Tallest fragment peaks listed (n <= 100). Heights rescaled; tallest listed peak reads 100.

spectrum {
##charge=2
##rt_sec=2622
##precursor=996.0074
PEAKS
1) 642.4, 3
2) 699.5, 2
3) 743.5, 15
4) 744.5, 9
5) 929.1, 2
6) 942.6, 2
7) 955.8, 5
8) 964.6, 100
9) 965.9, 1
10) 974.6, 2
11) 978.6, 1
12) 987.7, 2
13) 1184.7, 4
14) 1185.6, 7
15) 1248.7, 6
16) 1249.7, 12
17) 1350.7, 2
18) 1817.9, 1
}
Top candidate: (tmt)-AM(ox)NQQTTLDTPQLER 60%
Measured neutral mass: 1990.000 Da
Peak identities: 743.5 y6 | 744.5 y6 iso1 | 1248.7 b9 | 642.4 y5

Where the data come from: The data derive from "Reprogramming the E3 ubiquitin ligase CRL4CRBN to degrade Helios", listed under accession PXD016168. The sample derives from Homo sapiens. Recorded for this sample: run type: fraction series; strain: Jurkat; material: cells; health: T-cell acute lymphoblastic leukemia cell line; time: 4 hours; tmt channels: vehicle (DMSO) x3, ALV1 1 µM, ALV2 1 µM; fraction: 17. Proteolysis: trypsin. Which instrument and fragmentation? Orbitrap Fusion Lumos and CID. Fragments were measured at unit resolution, so match them within 0.5 m/z.